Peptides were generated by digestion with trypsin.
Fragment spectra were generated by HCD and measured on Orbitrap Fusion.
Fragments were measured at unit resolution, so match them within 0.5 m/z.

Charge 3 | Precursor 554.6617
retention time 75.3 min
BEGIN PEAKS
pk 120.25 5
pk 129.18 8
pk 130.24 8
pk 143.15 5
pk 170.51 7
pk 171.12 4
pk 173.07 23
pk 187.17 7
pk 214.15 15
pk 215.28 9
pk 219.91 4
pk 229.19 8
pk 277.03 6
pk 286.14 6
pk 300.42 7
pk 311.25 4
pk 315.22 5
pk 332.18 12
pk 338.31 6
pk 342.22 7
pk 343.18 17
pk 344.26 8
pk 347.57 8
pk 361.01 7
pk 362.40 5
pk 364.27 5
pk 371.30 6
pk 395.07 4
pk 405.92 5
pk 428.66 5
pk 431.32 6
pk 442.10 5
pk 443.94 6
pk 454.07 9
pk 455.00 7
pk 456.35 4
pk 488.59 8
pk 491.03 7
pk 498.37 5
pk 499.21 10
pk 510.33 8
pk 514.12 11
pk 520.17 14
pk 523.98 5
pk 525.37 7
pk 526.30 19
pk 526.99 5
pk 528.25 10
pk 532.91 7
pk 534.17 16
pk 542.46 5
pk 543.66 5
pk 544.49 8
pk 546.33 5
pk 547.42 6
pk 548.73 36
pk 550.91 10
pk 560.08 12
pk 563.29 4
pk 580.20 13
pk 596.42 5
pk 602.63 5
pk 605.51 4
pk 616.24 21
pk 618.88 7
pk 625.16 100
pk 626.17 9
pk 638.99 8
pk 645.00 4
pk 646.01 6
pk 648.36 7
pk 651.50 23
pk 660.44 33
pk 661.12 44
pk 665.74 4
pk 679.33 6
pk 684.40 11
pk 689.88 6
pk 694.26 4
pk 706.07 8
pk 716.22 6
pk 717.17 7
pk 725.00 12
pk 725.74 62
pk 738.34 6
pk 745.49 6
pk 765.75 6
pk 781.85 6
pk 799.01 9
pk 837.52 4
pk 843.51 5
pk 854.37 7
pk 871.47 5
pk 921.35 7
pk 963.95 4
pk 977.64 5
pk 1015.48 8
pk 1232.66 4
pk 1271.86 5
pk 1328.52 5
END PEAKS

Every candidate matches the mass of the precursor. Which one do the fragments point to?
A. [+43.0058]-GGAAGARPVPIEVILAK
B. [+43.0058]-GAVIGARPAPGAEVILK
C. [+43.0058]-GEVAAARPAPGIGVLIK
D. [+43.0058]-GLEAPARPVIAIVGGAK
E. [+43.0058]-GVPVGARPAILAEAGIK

Answer D: [+43.0058]-GLEAPARPVIAIVGGAK.

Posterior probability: 0.85
Annotation:
129.18  y1-H2O
214.15  b2
332.18  y4
343.18  b3
431.32  y5
526.30  y6-H2O
544.49  y6
548.73  precursor-H2O+++
550.91  b11-H2O++
560.08  b11++
625.16  y13++
660.44  y14++
725.00  y15++
738.34  b7